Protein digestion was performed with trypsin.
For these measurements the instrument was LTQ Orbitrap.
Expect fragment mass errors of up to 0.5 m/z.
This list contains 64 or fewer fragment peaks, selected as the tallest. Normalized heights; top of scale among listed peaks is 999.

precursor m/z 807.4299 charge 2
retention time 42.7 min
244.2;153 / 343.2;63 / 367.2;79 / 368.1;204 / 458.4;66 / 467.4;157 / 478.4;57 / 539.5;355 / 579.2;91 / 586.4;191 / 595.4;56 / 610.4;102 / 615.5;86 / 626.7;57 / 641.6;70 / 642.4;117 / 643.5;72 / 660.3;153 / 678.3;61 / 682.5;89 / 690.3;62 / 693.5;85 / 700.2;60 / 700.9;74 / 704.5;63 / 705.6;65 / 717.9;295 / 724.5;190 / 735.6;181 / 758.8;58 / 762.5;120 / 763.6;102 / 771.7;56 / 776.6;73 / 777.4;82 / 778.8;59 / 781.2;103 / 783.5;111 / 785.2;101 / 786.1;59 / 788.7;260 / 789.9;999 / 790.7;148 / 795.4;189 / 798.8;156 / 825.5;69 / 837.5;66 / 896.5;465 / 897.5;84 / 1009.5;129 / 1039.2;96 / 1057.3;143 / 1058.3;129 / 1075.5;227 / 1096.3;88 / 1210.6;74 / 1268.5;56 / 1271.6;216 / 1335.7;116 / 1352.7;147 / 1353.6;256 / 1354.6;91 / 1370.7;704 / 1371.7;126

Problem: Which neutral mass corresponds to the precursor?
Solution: 1612.845 Da [(m/z − 1.00728) × 2].

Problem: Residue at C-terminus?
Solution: Lysine, symbol K.

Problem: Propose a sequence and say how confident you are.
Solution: STSAGNSITANAPVVPK
Confidence in the match: 0.99

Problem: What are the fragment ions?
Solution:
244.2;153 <y2> / 343.2;63 <y3> / 367.2;79 <unknown> / 368.1;204 <unknown> / 458.4;66 <unknown> / 467.4;157 <unknown> / 478.4;57 <unknown> / 539.5;355 <y5> / 579.2;91 <unknown> / 586.4;191 <unknown> / 595.4;56 <unknown> / 610.4;102 <y6> / 615.5;86 <unknown> / 626.7;57 <unknown> / 641.6;70 <unknown> / 642.4;117 <unknown> / 643.5;72 <unknown> / 660.3;153 <unknown> / 678.3;61 <unknown> / 682.5;89 <unknown> / 690.3;62 <a8> / 693.5;85 <unknown> / 700.2;60 <b8-H2O> / 700.9;74 <unknown> / 704.5;63 <y15-H2O++> / 705.6;65 <unknown> / 717.9;295 <unknown> / 724.5;190 <y7> / 735.6;181 <unknown> / 758.8;58 <unknown> / 762.5;120 <unknown> / 763.6;102 <unknown> / 771.7;56 <unknown> / 776.6;73 <unknown> / 777.4;82 <unknown> / 778.8;59 <unknown> / 781.2;103 <unknown> / 783.5;111 <unknown> / 785.2;101 <unknown> / 786.1;59 <unknown> / 788.7;260 <unknown> / 789.9;999 <unknown> / 790.7;148 <unknown> / 795.4;189 <y8> / 798.8;156 <unknown> / 825.5;69 <unknown> / 837.5;66 <unknown> / 896.5;465 <y9> / 897.5;84 <y9 13C> / 1009.5;129 <y10> / 1039.2;96 <unknown> / 1057.3;143 <unknown> / 1058.3;129 <unknown> / 1075.5;227 <b12> / 1096.3;88 <unknown> / 1210.6;74 <y12> / 1268.5;56 <unknown> / 1271.6;216 <b14> / 1335.7;116 <unknown> / 1352.7;147 <b15-H2O> / 1353.6;256 <b15-NH3> / 1354.6;91 <b15-NH3 13C> / 1370.7;704 <b15> / 1371.7;126 <b15 13C>

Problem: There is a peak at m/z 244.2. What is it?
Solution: m/z 244.2 is labelled y2, which refers to the last 2 residues (PK), charge 1+.

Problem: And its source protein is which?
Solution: Activator of SKN7 protein 10 (ASK10, P48361), residues 983 to 999.

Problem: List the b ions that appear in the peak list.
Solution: b12, b14 and b15.

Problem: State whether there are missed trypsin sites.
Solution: No missed cleavages.